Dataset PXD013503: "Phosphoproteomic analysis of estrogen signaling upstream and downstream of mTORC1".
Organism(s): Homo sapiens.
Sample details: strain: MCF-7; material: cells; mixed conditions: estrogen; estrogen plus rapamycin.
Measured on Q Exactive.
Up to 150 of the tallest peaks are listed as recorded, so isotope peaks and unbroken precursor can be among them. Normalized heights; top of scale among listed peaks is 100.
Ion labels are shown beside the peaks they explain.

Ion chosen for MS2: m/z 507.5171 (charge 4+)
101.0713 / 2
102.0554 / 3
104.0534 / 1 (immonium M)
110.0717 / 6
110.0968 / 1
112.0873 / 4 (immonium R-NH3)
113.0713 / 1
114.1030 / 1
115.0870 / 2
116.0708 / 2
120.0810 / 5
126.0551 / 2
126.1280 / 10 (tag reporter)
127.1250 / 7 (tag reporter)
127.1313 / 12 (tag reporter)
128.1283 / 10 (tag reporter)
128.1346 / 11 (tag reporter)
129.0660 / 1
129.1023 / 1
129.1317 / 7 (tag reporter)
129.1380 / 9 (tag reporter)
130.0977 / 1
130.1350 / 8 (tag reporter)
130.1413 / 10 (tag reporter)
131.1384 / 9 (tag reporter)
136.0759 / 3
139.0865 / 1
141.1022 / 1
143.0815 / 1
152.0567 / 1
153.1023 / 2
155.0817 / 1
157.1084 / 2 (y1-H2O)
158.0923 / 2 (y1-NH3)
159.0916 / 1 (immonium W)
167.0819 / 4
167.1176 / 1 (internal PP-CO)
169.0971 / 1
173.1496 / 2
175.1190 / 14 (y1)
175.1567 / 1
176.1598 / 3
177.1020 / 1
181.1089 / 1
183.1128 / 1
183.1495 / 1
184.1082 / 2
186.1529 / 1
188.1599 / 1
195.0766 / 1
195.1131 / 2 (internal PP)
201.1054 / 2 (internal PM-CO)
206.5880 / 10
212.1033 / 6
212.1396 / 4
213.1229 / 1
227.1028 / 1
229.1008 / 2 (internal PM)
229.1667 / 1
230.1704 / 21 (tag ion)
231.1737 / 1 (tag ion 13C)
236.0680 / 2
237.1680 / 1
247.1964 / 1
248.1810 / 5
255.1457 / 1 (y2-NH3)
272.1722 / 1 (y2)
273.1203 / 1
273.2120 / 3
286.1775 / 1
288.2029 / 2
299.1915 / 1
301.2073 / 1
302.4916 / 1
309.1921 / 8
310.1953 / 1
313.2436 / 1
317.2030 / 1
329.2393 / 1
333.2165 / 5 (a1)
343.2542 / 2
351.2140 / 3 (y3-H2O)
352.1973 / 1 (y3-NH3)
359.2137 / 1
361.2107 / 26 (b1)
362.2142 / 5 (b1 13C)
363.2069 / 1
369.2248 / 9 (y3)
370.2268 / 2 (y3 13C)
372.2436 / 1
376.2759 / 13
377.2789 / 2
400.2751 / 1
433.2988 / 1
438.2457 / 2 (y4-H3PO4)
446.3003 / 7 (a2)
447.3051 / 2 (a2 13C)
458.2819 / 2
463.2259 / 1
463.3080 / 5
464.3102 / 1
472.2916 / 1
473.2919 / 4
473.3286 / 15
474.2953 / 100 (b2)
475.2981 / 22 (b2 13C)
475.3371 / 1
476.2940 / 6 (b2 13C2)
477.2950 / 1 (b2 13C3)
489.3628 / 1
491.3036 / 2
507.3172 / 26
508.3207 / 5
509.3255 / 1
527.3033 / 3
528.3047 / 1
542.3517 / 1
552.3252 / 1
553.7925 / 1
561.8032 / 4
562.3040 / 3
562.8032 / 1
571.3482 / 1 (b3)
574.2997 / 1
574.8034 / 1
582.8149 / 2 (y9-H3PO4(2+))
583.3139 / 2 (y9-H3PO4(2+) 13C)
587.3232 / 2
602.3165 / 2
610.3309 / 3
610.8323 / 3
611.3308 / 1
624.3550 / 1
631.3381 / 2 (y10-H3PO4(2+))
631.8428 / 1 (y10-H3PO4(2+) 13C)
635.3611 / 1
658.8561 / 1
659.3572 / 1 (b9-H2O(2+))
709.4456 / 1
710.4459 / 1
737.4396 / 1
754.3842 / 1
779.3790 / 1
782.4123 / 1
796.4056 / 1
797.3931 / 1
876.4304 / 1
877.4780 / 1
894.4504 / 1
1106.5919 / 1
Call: [+229.1629]-MLPPPPMWRRS[+79.9663]PPR
Est. probability: 99%
Molecular formula: C86[13C]4H145N25[15N]O21PS2
Explained intensity: 62%
Bond coverage: 6 of 13
Protein match: RNA-binding protein with serine-rich domain 1 (RNPS1, Q15287)
Precursor neutral mass: 2026.039 Da
Order not fixed by the main ion series: P4-S11